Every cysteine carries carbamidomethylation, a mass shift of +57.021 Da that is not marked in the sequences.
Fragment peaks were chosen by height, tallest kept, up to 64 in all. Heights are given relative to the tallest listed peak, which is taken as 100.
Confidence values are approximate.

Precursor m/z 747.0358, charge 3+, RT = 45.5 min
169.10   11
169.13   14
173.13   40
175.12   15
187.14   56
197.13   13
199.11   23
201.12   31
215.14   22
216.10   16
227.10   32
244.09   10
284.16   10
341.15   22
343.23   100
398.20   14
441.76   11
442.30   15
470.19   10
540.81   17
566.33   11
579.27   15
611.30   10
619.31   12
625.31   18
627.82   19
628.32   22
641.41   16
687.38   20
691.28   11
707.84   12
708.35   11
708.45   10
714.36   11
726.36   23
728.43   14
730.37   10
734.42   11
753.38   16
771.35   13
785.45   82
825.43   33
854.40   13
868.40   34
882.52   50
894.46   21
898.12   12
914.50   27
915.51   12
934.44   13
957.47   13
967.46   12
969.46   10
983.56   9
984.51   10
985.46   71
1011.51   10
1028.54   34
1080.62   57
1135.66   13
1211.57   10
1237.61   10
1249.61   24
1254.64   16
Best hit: TLTLHCVCPENEGSAQVPVK
Probability correct: 99%
PTMs: only the fixed ones
Theoretical neutral mass: 2238.0773 Da
Share of listed intensity explained: 57%
Cleavages seen: 12 of 19
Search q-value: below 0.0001
From protein: Plexin-A3 (PLXNA3, P51805)
Residues: 1477-1496
Precursor neutral mass: 2238.086 Da
Interpreted peaks: a2 (187.14), b2-H2O (197.13), PE-CO internal (199.11), b2 (215.14), GSA internal (216.10), PE internal (227.10), EN internal (244.09), PEN internal (341.15), y3 (343.23), y4 (442.30), PENE internal (470.19), b5 (566.33), y12-NH3 2+ (619.31), y12 2+ (627.82), y12 2+ iso1 (628.32), y6 (641.41), y13 2+ (707.84), b6-H2O (708.35), b6 (726.36), y7 (728.43), y8 (785.45), b7 (825.43), y9 (914.50), a8 (957.47), b8-H2O (967.46), b8 (985.46), y10-NH3 (1011.51), y10 (1028.54), b10 (1211.57), y12-NH3 (1237.61), y12 (1254.64)

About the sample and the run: Species listed for the study: Homo sapiens and Mus musculus. Digested with trypsin. Acquisition: HCD on Q Exactive.